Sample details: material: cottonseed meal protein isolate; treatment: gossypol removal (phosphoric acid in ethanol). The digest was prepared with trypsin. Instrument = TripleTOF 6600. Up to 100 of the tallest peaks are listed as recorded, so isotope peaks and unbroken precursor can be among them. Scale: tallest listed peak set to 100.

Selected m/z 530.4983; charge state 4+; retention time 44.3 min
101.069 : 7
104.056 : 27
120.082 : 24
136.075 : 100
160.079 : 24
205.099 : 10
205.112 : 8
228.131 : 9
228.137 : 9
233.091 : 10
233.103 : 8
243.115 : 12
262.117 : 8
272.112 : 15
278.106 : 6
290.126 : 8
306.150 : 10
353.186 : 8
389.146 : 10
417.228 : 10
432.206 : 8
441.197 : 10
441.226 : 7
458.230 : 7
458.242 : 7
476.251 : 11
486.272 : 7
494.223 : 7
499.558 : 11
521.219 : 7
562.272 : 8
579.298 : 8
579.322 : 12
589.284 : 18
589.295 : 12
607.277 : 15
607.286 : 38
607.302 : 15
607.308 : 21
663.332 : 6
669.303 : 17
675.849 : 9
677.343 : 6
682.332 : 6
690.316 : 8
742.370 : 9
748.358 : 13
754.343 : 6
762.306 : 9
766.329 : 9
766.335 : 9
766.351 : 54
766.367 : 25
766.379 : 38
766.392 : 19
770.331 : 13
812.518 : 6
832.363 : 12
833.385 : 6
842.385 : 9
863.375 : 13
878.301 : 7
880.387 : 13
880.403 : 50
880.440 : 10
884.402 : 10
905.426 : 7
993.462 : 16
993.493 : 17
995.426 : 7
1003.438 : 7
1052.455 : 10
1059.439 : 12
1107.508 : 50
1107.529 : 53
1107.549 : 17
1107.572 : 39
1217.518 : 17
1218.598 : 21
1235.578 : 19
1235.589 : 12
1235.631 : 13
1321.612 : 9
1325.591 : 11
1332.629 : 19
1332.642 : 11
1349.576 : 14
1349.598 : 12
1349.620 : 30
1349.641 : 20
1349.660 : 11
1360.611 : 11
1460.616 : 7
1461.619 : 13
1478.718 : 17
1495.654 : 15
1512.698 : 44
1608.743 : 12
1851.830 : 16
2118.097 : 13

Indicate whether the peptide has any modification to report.
No.

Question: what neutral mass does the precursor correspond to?
2117.964 Da; that is (m/z − 1.00728) times 4.

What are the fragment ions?
| m/z | ion |
|---|---|
| 417.228 | y3 +NQR |
| 669.303 | y5 +DH |
| 766.367 | y6 +P |
| 880.403 | y7 +N |
| 993.493 | y8 +I |
| 1107.529 | y9 +N |
| 1235.589 | y10 +Q |
| 1349.641 | y11 +N |
| 1512.698 | y12 +Y |
| 233.091 | b2 +MT |
| 607.286 | b6 |
| 884.402 | b8 +YN |
| 748.358 | y6-H2O |
| 863.375 | y7-NH3 |
| 1332.629 | y11-NH3 |
| 1495.654 | y12-NH3 |
| 1608.743 | y13-NH3 |
| 833.385 | y14-NH3++ |
| 272.112 | b3-H2O |
| 589.284 | b6-H2O |
| 995.426 | b9-NH3 |
| 205.099 | a2 |
| 262.117 | a3 |
| 579.298 | a6 |
| 104.056 | Imm-M |
| 120.082 | Imm-F |
| 136.075 | Imm-Y |

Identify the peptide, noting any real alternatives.
MTGFGLYNQNINPDHNQR
Certainty: near certain, 99%

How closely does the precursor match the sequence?
Theory gives m/z 530.4998; the error is then -2.8 ppm.

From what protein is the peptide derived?
Vicilin C72 (P09801), residues 519 to 536 (not unique: other genes encoding it, 4).

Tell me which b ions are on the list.
b2, b6 and b8.